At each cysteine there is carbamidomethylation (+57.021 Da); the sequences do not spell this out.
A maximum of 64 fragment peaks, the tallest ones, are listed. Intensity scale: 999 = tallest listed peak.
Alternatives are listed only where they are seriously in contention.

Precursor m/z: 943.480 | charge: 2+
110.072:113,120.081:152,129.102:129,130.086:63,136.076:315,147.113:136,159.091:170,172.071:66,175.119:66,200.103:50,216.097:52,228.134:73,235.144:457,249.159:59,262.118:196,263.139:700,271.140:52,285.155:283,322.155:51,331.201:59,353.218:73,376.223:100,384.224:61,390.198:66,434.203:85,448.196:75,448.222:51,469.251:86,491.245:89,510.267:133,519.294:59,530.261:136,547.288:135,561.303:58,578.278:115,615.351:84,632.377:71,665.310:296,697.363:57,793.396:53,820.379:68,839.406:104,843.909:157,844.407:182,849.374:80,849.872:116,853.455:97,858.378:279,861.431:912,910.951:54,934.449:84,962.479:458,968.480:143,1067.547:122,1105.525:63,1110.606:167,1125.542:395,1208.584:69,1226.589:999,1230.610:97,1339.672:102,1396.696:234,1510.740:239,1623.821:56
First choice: VYINGITYTPVSSTNEK
Chance of being right: 99%
Modifications: none
Elemental formula: C84H132N20O29
Cleavages seen: 13 of 16
Protein: Alpha-2-macroglobulin (A2M, P01023)
Precursor neutral mass: 1884.945 Da
Peak annotations:
y(1)-H2O	129.102
y(1)-NH3	130.086
imm Y	136.076
y(1)	147.113
int(NG)	172.071
int(TN)	216.097
int(IN)	228.134
a(2)	235.144
b(2)	263.139
int(ING)	285.155
b(3)	376.223
y(3)	390.198
int(YING)	448.222
y(4)	491.245
a(5)	519.294
b(5)-NH3	530.261
b(5)	547.288
y(5)	578.278
y(6)	665.310
y(8)-NH3	844.407
y(8)	861.431
y(9)	962.479
y(10)	1125.542
y(11)-H2O	1208.584
y(11)	1226.589
y(12)	1339.672
y(13)	1396.696
y(14)	1510.740
y(15)	1623.821

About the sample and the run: This one is from Homo sapiens. The fragments were produced by HCD.